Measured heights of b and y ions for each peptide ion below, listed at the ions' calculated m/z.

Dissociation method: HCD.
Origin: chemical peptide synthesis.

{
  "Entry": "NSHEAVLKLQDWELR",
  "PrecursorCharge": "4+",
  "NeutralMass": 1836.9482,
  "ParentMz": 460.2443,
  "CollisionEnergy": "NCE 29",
  "mz_array": [175.119,288.203,339.141,374.208,417.246,468.184,496.780,539.221,544.298,546.298,560.809,575.309,600.840,603.325,618.323,638.289,650.375,685.893,718.352,750.414,751.373,846.410,959.495,1087.589],
  "intensity_array": [29,92,2,2,100,9,2,18,20,3,2,16,28,34,11,11,6,8,22,13,10,21,25,3],
  "annotation": ["y1","y2","b3","b10(3+)","y3","b4","b9(2+)","b5","y8(2+)","y13(3+)","b10(2+)","y14(3+)","y9(2+)","y4","b11(2+)","b6","y10(2+)","y11(2+)","y5","y12(2+)","b7","y6","y7","y8"]
}

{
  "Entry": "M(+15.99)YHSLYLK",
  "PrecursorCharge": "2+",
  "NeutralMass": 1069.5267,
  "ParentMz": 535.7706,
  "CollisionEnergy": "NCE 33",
  "mz_array": [147.113,260.197,311.106,380.721,423.260,448.165,462.253,535.197,536.344,623.376,648.281,760.435,811.344,923.499,924.428],
  "intensity_array": [100,43,5,47,17,24,9,9,10,48,41,70,49,10,10],
  "annotation": ["y1","y2","b2","y6(2+)","y3","b3","y7(2+)","b4","y4","y5","b5","y6","b6","y7","b7"]
}

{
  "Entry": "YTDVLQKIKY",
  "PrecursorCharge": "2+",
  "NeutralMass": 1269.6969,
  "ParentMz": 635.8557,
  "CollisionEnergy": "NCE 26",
  "mz_array": [182.081,265.118,310.176,380.145,423.260,479.214,503.800,545.319,551.355,554.324,592.298,679.414,792.498,848.451,891.566,961.535,1006.593,1089.630,1107.641],
  "intensity_array": [26,59,59,52,4,26,30,37,22,63,15,37,74,19,22,100,96,4,22],
  "annotation": ["y1","b2","y2","b3","y3","b4","y8(2+)","b9(2+)","y4","y9(2+)","b5","y5","y6","b7","y7","b8","y8","b9","y9"]
}

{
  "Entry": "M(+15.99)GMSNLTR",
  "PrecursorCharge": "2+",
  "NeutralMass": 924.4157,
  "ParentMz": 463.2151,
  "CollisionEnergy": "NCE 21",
  "mz_array": [175.119,205.064,276.167,336.105,361.187,389.251,423.137,503.294,537.180,590.326,650.264,721.366,751.311,778.388],
  "intensity_array": [10,34,22,43,4,11,5,18,1,100,4,28,2,30],
  "annotation": ["y1","b2","y2","b3","y6(2+)","y3","b4","y4","b5","y5","b6","y6","b7","y7"]
}

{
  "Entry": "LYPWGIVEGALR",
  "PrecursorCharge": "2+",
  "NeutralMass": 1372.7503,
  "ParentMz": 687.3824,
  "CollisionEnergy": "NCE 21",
  "mz_array": [277.155,549.309,630.840,644.373,814.478,1000.557,1097.610],
  "intensity_array": [4,100,2,2,3,1,8],
  "annotation": ["b2","y10(2+)","y11(2+)","y6","y8","y9","y10"]
}

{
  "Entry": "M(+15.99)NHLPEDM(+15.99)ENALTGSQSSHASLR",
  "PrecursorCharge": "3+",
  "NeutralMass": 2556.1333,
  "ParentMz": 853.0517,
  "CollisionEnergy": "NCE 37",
  "mz_array": [175.119,262.086,288.203,292.169,375.235,399.145,427.179,443.230,446.272,486.746,500.697,512.229,515.257,565.218,565.781,583.331,622.240,657.758,670.363,738.324,757.395,853.351,885.454,972.486,1000.386,1023.463,1029.507,1129.429,1130.555,1243.639,1428.719],
  "intensity_array": [17,6,3,7,11,49,7,4,17,4,9,42,6,7,7,13,5,20,16,10,35,17,17,22,9,5,69,4,100,26,8],
  "annotation": ["y1","b2","y2","y5(2+)","y3","b3","b7(2+)","y8(2+)","y4","y9(2+)","b8(2+)","b4","y10(2+)","b9(2+)","y11(2+)","y5","b10(2+)","b11(2+)","y6","b6","y7","b7","y8","y9","b8","y19(2+)","y10","b9","y11","y12","y14"]
}

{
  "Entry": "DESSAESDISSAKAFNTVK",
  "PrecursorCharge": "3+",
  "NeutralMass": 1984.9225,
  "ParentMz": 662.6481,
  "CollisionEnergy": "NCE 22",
  "mz_array": [245.077,332.109,419.141,490.178,583.332,640.846,684.362,748.883,784.402,827.918,871.434],
  "intensity_array": [40,10,2,3,2,3,18,33,35,42,100],
  "annotation": ["b2","b3","b4","b5","y11(2+)","y12(2+)","y13(2+)","y14(2+)","y15(2+)","y16(2+)","y17(2+)"]
}

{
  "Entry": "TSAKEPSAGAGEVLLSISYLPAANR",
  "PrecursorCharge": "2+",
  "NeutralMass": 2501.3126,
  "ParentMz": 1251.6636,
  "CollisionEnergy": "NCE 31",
  "mz_array": [175.119,189.087,260.124,289.162,360.199,388.219,431.236,517.262,528.289,614.314,641.373,701.346,772.384,804.436,829.405,891.468,900.442,957.464,993.536,1004.552,1086.506,1091.584,1122.105,1157.624,1185.575,1204.668,1298.659,1317.753,1411.743,1416.821,1545.864,1602.885,1611.859,1673.922,1730.944,1801.981,1889.013,1975.038,1986.065],
  "intensity_array": [8,5,4,5,5,28,4,100,79,4,18,3,10,10,3,30,6,2,8,10,4,30,5,4,5,16,4,18,4,10,3,13,2,5,14,5,3,3,37],
  "annotation": ["y1","b2","b3","y2","y3","b4","y4","b5","y5","b6","y6","b7","b8","y7","b9","y8","b10","b11","y20(2+)","y9","b12","y10","y22(2+)","y23(2+)","b13","y11","b14","y12","b15","y13","y14","y15","b17","y16","y17","y18","y19","b20","y20"]
}

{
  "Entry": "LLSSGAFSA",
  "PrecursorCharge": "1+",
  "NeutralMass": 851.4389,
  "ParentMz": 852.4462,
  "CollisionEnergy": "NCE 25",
  "mz_array": [177.087,227.175,314.207,324.155,395.193,401.239,452.214,458.261,529.298,539.246,626.278,676.366,739.362,763.398],
  "intensity_array": [5,10,9,22,5,5,16,17,94,43,76,100,8,51],
  "annotation": ["y2","b2","b3","y3","y4","b4","y5","b5","b6","y6","y7","b7","y8","b8"]
}

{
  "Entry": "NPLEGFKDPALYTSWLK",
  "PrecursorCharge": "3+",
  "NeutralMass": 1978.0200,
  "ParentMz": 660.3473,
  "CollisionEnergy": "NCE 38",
  "mz_array": [147.113,212.103,260.197,267.158,325.187,446.276,454.230,511.251,533.308,535.269,539.800,634.356,658.320,673.343,786.414,797.419,901.441,910.503,981.540,1069.531,1078.593,1193.620],
  "intensity_array": [51,40,64,2,52,43,13,12,60,3,9,81,10,7,4,100,18,66,27,13,63,18],
  "annotation": ["y1","b2","y2","y4(2+)","b3","y3","b4","b5","y4","b10(2+)","y9(2+)","y5","b6","b12(2+)","b7","y6","b8","y7","y8","b10","y9","y10"]
}